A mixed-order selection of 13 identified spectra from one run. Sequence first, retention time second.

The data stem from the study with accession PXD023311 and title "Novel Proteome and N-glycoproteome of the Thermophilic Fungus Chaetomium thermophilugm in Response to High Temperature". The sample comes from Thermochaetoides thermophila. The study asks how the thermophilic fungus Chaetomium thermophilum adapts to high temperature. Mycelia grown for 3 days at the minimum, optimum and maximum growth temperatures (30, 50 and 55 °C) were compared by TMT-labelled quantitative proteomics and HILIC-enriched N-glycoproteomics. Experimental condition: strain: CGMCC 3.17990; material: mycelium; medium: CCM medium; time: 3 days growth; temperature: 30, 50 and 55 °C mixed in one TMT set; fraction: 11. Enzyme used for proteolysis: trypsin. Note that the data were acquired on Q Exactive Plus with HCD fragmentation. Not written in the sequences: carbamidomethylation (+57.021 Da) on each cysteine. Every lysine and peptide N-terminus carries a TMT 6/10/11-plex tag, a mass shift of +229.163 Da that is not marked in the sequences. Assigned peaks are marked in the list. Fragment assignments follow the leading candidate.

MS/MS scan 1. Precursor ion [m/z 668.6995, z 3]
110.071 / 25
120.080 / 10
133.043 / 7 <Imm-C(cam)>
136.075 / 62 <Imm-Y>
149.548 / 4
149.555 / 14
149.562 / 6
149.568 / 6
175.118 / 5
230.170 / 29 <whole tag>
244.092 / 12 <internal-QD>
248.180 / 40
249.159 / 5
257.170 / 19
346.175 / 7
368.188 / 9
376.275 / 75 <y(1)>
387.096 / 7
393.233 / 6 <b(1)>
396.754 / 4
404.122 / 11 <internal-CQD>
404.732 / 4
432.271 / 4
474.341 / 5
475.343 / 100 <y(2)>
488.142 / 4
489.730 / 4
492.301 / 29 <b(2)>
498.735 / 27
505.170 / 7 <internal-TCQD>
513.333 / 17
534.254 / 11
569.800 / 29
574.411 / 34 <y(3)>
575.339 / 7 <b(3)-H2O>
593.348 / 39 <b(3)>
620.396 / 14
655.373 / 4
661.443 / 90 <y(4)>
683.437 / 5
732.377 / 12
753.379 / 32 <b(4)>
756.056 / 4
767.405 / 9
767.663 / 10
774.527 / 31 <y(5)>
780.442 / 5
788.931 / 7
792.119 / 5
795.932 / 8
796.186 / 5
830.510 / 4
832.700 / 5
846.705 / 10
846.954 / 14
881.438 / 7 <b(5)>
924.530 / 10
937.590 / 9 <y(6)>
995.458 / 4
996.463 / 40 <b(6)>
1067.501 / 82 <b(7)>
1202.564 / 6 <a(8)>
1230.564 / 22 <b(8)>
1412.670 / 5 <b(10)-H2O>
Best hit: YVTCQDAYLSVVK, 99%
tR = 26.0 min

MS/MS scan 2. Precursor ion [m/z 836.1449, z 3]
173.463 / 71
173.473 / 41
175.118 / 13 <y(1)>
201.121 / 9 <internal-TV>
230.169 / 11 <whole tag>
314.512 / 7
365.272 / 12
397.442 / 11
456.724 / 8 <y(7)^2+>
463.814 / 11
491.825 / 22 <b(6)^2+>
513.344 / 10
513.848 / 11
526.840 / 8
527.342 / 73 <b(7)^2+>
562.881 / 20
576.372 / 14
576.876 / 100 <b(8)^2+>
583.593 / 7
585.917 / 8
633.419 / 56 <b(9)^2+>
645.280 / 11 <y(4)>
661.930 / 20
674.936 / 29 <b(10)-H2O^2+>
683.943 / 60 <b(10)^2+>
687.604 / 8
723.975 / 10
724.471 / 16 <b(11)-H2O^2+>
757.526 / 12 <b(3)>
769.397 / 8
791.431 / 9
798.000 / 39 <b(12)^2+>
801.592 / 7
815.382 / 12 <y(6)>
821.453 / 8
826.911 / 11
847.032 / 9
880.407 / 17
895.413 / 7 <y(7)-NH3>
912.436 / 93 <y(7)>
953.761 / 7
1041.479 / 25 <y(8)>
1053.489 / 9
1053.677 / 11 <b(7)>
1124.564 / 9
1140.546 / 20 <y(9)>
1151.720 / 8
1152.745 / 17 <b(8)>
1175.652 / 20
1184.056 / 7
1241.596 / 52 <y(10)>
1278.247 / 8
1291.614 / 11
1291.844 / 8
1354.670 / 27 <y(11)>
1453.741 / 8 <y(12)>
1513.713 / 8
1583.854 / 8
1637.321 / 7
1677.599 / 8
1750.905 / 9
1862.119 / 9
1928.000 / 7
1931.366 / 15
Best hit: GKLPAGAVITVEPGIYFCR, 99%
tR = 27.9 min

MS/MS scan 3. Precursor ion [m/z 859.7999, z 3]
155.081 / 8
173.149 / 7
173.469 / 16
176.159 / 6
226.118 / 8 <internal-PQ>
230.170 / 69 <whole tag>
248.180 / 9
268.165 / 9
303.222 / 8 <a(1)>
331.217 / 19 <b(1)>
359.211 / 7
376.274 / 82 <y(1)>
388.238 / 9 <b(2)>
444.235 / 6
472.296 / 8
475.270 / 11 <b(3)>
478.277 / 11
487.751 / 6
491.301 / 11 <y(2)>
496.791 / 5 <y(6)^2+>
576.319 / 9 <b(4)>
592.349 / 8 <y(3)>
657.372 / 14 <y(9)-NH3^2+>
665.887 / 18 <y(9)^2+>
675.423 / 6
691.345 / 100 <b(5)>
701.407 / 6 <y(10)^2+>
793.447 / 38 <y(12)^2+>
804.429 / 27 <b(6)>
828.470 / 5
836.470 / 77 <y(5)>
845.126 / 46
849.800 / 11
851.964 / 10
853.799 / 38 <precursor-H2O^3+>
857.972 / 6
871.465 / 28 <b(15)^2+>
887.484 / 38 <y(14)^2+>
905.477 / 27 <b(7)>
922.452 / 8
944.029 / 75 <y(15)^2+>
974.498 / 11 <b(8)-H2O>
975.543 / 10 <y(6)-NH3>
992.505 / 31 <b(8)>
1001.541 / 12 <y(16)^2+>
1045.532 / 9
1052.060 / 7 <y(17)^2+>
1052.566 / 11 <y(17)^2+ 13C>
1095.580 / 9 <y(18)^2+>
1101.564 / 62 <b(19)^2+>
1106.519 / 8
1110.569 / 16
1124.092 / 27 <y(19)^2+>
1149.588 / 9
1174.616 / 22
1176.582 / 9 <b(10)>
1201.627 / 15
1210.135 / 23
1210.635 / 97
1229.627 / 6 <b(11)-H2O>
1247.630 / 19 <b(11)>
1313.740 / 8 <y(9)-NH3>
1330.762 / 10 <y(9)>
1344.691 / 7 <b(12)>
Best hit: TGSTDITSPSAPQLRPFTDK, 99%
tR = 21.1 min

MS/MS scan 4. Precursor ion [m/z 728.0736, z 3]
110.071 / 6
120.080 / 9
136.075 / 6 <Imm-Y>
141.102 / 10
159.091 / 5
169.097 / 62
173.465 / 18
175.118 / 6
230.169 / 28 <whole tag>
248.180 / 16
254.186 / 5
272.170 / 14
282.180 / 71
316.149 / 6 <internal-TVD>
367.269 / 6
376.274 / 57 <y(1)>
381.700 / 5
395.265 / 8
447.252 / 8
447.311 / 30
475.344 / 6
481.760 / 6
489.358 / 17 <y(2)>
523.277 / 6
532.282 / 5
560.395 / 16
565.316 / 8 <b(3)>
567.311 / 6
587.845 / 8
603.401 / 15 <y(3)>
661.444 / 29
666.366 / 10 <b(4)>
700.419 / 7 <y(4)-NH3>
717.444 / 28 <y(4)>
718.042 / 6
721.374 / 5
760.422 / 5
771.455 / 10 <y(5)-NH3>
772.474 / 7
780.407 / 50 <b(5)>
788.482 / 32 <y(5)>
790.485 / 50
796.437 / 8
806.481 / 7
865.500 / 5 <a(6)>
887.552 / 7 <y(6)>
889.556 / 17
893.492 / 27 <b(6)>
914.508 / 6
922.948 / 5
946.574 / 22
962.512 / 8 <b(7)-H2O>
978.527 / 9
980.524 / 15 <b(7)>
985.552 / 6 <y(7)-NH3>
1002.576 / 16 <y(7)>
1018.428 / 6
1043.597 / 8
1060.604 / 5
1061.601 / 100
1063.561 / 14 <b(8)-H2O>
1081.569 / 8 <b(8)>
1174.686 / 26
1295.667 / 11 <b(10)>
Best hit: YATTNLSTVDVANNLK, 99%
tR = 24.3 min

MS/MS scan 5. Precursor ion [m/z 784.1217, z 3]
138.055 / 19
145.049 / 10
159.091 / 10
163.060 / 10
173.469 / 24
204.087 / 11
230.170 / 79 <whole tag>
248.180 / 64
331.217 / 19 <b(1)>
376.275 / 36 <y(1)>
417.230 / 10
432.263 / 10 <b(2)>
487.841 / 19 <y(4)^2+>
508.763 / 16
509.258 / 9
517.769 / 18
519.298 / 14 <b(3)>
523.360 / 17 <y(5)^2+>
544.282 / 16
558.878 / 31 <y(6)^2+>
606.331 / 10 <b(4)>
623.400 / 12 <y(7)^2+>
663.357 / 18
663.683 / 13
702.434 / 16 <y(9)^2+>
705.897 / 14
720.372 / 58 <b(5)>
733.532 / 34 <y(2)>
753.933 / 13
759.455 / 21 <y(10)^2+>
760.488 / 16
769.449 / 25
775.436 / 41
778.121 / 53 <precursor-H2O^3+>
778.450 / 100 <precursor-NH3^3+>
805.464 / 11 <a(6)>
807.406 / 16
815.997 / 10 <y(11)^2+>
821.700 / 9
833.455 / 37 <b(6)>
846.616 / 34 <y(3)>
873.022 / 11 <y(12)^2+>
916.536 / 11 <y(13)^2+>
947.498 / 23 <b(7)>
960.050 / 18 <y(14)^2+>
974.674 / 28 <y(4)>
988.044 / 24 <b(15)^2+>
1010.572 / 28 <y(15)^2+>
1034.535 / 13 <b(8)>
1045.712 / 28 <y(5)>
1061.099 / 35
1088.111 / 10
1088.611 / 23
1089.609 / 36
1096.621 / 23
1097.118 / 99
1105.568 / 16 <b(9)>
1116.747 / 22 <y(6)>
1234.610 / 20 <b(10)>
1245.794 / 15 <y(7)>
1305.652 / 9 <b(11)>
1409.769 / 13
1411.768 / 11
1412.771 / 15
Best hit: TTSSNINSAEAAQLKK, 99%
tR = 15.5 min

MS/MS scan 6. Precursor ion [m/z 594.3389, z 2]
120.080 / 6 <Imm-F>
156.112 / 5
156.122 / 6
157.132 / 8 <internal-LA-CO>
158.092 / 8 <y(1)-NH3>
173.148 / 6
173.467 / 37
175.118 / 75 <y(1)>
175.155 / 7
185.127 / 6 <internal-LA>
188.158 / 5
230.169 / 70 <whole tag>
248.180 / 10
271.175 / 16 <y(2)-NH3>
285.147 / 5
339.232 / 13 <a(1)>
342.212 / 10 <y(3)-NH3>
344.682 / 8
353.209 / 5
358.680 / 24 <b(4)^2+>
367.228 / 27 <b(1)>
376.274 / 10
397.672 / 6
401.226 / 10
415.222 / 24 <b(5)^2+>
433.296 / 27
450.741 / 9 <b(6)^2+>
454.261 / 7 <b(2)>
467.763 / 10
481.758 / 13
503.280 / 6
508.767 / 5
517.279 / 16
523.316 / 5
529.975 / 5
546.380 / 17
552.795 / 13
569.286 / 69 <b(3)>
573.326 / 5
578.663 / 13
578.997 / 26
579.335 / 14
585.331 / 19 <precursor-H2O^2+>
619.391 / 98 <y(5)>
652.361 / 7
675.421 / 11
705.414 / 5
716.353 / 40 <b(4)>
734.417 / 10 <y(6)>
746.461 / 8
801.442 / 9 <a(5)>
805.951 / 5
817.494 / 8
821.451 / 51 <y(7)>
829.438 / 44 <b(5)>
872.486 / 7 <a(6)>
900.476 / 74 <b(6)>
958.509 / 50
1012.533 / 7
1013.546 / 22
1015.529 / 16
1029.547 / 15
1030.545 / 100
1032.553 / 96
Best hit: HSDFLAIR, 99%
tR = 17.1 min

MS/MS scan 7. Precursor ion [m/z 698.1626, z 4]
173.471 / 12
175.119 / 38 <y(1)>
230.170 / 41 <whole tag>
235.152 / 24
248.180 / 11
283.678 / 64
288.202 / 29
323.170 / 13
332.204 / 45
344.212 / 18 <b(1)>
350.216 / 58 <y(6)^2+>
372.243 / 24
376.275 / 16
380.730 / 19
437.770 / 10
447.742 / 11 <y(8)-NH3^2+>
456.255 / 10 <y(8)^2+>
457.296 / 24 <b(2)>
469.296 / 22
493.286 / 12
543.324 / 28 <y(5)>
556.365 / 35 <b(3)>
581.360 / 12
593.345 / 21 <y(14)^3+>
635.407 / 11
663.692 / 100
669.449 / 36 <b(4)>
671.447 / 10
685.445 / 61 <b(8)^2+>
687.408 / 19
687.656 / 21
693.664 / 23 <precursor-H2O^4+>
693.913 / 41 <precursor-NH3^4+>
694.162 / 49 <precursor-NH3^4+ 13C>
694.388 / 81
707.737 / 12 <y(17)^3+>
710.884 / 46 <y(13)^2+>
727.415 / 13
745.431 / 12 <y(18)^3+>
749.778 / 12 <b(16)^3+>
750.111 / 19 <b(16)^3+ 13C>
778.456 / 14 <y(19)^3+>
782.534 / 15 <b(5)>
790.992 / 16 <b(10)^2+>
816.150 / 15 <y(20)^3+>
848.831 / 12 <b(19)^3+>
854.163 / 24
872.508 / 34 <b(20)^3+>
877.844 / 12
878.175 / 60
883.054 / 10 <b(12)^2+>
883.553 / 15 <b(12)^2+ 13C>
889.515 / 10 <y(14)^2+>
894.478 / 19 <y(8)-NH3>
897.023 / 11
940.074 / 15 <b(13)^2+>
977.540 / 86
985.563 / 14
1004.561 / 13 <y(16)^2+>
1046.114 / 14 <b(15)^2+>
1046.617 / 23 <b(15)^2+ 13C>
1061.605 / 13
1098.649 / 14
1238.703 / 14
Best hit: NLVILTEKPNLANPDRPSIAR, 99%
tR = 23.3 min

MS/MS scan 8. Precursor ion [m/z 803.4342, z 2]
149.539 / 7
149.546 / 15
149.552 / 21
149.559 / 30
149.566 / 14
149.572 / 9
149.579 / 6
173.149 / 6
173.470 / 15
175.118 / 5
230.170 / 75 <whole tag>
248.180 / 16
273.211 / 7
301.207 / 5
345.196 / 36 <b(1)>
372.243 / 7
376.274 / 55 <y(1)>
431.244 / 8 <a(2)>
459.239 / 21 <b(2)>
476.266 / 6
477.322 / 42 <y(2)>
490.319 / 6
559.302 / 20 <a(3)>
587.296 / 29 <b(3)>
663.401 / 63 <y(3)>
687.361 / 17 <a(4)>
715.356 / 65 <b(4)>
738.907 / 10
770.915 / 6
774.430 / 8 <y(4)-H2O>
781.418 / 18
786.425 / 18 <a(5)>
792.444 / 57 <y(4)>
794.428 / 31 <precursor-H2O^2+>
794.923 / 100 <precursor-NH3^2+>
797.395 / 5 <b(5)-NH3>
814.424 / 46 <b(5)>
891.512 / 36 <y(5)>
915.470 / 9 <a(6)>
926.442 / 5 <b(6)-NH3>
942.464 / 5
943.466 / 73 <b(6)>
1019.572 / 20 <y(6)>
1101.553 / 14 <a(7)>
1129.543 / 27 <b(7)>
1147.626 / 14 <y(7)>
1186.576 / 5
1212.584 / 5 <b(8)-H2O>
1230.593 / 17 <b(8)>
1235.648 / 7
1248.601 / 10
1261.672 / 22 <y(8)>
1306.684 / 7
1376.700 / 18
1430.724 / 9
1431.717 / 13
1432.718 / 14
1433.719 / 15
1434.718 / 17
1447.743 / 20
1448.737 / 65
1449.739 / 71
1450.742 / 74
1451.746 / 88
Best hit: DNQQVEWTK, 99%
tR = 17.4 min

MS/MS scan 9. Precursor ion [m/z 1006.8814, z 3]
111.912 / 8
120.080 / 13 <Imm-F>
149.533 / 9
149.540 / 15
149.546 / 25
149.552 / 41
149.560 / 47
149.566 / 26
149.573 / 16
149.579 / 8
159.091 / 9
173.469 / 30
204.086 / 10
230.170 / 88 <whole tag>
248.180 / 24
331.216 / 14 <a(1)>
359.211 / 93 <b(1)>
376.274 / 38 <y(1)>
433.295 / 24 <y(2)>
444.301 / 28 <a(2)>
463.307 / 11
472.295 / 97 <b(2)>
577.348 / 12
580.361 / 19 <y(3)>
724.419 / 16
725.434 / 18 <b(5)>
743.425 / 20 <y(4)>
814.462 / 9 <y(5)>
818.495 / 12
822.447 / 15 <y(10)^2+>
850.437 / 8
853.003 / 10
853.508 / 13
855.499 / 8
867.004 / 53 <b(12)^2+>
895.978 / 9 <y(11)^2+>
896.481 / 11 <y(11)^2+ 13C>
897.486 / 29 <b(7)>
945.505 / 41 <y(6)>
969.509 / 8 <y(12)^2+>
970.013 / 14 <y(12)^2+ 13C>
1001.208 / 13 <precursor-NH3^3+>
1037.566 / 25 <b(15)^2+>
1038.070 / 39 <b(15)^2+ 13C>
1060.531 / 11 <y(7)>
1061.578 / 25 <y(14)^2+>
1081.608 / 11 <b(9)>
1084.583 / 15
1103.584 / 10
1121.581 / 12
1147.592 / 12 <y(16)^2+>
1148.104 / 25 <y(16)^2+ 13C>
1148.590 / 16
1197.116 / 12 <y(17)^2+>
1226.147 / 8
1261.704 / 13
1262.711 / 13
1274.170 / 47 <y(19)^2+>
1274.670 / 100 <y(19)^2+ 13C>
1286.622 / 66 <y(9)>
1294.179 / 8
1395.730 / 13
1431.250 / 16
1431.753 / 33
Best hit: EIPGVGDLAFFKPEDMAYFGK, 99%
tR = 34.3 min

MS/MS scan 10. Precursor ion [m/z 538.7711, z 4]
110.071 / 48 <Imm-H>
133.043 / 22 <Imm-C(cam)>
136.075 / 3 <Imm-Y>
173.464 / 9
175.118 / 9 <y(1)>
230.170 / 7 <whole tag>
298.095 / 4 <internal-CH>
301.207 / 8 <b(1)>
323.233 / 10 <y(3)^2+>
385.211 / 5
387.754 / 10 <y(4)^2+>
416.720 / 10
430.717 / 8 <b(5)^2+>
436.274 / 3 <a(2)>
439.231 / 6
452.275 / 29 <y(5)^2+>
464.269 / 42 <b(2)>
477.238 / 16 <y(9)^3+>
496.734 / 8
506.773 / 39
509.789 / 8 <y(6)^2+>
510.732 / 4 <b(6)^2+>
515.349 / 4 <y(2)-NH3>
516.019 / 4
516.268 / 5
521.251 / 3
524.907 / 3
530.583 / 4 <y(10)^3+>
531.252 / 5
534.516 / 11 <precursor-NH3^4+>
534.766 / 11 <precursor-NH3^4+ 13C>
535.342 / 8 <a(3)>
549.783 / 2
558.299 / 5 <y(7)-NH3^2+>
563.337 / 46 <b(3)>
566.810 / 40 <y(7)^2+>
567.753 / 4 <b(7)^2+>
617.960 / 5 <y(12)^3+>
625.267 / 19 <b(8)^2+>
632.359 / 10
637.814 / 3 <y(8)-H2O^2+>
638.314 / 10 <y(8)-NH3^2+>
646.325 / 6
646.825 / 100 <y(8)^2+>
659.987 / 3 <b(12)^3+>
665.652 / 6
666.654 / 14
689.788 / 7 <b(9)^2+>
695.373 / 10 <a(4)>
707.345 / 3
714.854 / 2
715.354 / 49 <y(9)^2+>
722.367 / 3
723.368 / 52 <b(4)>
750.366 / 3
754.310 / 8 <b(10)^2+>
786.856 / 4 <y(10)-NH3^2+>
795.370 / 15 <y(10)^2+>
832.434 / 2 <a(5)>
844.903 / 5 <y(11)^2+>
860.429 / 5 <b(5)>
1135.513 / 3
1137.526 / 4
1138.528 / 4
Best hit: AYVCHCNDEEIKR, 99%
tR = 10.5 min

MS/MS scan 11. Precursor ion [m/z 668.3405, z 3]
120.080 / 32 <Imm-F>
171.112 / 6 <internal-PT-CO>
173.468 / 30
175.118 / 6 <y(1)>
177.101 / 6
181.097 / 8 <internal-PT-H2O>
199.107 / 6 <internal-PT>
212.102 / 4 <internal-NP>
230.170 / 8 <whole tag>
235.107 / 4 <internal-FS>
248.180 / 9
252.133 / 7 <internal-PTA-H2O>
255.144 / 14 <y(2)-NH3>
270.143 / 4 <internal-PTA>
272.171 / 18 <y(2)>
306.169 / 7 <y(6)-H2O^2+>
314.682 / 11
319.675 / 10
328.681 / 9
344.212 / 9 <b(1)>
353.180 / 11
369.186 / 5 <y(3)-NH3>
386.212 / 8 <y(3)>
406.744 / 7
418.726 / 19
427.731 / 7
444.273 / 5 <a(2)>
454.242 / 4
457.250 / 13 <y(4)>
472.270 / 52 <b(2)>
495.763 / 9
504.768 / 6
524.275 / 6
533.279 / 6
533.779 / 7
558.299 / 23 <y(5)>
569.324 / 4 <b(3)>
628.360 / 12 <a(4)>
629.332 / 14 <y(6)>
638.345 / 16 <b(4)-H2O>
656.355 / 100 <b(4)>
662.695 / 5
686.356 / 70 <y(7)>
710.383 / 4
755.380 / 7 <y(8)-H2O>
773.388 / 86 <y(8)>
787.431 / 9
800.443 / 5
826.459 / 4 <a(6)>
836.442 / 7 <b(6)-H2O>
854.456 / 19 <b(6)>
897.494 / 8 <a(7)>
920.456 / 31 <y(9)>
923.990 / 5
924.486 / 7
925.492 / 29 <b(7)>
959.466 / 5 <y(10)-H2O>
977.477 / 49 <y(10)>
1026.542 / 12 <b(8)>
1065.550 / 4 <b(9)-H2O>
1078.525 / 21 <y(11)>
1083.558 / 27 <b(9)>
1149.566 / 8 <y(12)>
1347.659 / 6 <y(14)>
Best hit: NQPSPTATGFSGATANPR, 99%
tR = 13.3 min

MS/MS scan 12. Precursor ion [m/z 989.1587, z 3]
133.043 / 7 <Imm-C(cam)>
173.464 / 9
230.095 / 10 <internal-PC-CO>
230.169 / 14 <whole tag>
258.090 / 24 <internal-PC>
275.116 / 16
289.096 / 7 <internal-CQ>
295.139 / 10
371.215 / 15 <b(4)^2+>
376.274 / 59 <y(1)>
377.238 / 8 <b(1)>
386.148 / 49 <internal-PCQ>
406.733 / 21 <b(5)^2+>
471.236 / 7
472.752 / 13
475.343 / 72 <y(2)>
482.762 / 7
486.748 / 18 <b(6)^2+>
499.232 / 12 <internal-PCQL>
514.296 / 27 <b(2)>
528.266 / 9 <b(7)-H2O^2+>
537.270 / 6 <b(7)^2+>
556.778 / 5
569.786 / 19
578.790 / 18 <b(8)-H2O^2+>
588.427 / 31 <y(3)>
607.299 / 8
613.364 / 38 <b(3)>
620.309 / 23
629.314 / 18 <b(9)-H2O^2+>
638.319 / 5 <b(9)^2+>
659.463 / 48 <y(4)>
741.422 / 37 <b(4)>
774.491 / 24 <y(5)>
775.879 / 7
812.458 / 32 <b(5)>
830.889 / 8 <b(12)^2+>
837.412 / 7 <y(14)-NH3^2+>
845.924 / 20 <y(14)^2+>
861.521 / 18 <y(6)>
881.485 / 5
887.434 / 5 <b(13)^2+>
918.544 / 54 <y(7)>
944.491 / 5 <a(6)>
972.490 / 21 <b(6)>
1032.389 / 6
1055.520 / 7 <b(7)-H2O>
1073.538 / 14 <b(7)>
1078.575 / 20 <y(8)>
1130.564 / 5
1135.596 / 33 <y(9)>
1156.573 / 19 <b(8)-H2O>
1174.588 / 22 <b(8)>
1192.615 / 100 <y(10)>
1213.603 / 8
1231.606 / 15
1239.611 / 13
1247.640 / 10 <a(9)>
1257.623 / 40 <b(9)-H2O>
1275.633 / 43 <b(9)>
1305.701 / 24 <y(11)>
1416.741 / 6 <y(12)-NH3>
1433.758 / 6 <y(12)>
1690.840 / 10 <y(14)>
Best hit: FHVQACTTTPCQLGGCGSDAIVK, 99%
tR = 20.7 min

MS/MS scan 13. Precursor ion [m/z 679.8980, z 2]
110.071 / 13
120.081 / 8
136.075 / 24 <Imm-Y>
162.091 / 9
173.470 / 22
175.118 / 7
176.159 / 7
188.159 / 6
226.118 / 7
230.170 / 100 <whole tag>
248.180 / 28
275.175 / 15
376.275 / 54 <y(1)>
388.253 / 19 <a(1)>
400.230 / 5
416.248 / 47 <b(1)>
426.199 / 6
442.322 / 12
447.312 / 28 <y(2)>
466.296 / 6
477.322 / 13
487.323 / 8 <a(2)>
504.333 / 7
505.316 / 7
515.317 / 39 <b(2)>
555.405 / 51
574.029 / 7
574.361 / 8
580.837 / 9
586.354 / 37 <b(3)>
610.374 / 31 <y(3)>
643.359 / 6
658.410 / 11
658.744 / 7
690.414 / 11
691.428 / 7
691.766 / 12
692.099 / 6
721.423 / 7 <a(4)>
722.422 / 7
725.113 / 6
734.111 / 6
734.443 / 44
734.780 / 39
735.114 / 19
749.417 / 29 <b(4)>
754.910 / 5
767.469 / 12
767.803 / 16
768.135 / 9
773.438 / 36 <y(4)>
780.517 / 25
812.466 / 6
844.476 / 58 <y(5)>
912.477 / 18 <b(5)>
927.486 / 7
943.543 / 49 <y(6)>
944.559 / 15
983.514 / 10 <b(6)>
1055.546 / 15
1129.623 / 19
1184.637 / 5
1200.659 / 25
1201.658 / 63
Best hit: WVAYYAK, 99%
tR = 25.6 min